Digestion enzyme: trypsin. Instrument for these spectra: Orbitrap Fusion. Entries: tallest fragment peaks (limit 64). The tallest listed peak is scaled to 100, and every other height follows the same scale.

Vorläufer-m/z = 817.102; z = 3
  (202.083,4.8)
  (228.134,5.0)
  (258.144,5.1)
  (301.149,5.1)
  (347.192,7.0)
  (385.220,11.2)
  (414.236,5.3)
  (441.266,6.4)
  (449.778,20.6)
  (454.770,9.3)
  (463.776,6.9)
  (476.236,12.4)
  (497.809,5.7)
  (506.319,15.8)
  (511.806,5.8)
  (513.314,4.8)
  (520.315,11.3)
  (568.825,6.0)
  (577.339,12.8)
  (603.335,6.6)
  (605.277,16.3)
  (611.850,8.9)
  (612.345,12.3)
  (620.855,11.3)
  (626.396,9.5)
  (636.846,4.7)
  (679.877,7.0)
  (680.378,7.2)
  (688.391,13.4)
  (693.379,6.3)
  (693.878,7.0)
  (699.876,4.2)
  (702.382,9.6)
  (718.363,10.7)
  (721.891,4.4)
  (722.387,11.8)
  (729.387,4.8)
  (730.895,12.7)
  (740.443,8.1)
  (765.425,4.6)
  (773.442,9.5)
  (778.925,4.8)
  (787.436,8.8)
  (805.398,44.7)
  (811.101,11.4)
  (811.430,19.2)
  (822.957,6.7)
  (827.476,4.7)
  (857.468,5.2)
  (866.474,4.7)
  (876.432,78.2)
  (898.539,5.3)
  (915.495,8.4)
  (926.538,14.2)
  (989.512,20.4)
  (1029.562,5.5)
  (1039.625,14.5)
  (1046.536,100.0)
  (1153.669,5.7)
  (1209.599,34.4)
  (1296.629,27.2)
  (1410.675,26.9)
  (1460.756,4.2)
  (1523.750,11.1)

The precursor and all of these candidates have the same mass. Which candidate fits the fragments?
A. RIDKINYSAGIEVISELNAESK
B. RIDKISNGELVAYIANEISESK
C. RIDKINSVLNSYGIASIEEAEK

Answer: C
b and y ions matched to peaks: 4 for A, 5 for B and 30 for C.

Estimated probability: 99%
Assignments: 1046.536 (y10), 876.432 (y8), 805.398 (y7), 1209.599 (y11), 1296.629 (y12), 1410.675 (y13), 989.512 (y9), 811.430 (parent-NH3^3), 605.277 (y5), 1039.625 (b9), 926.538 (b8), 577.339 (b10^2), 730.895 (b13^2), 476.236 (y4), 612.345 (b11-NH3^2), 722.387 (b13-NH3^2), 811.101 (parent-H2O^3), 620.855 (b11^2), 520.315 (b9^2), 385.220 (b3), 1523.750 (y14), 718.363 (y6), 702.382 (b12^2), 626.396 (b5), 454.770 (b8-H2O^2), 611.850 (b11-H2O^2), 787.436 (b14^2), 740.443 (b6), 347.192 (y3), 693.878 (b12-NH3^2), 463.776 (b8^2), 822.957 (b15^2), 693.379 (b12-H2O^2), 568.825 (b10-NH3^2), 511.806 (b9-NH3^2), 1153.669 (b10), 414.236 (b7^2), 857.468 (b16-H2O^2), 258.144 (y2-H2O), 301.149 (int NSV), 228.134 (int IN), 778.925 (b14-NH3^2), 513.314 (b4), 202.083 (int NS), 827.476 (b7), 866.474 (b16^2), 721.891 (b13-H2O^2)